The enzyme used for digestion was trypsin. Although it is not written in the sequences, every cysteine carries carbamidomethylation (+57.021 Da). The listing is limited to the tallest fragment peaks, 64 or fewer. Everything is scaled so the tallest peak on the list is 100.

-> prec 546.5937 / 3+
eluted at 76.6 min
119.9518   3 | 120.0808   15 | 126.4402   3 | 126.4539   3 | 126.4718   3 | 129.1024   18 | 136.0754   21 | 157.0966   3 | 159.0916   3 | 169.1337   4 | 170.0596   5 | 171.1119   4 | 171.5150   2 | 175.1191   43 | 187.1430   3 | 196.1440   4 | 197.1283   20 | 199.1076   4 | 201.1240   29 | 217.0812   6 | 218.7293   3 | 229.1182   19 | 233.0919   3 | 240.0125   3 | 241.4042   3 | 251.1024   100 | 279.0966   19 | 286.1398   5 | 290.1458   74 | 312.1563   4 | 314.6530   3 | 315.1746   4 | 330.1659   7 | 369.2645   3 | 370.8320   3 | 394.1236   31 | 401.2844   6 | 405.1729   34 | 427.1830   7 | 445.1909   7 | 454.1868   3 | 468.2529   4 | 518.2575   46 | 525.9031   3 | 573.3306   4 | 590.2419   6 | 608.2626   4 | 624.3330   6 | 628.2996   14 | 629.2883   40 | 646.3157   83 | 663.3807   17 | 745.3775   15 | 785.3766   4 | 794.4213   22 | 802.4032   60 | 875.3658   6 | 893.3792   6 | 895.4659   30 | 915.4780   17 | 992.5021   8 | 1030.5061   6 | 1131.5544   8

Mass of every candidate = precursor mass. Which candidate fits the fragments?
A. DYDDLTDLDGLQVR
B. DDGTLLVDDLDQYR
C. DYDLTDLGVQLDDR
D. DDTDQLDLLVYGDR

C - DYDLTDLGVQLDDR.

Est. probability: 99%
What each peak is:
| m/z | ion |
|---|---|
| 175.12 | y1 |
| 290.15 | y2 |
| 405.17 | y3 |
| 518.26 | y4 |
| 646.32 | y5 |
| 745.38 | y6 |
| 802.40 | y7 |
| 915.48 | y8 |
| 1030.51 | y9 |
| 1131.55 | y10 |
| 279.10 | b2 |
| 394.12 | b3 |
| 608.26 | b5 |
| 893.38 | b8 |
| 628.30 | y5-H2O |
| 629.29 | y5-NH3 |
| 314.65 | y5-H2O^2 |
| 785.38 | y7-NH3 |
| 590.24 | b5-H2O |
| 875.37 | b8-H2O |
| 251.10 | a2 |
| 129.10 | internal-GV-CO |
| 157.10 | internal-GV |
| 171.11 | internal-LG |
| 201.12 | internal-DL-CO |
| 217.08 | internal-TD |
| 229.12 | internal-DL |
| 286.14 | internal-DLG |
| 312.16 | internal-DLT-H2O |
| 330.17 | internal-DLT |
| 445.19 | internal-DLTD |
| 136.08 | Y immonium |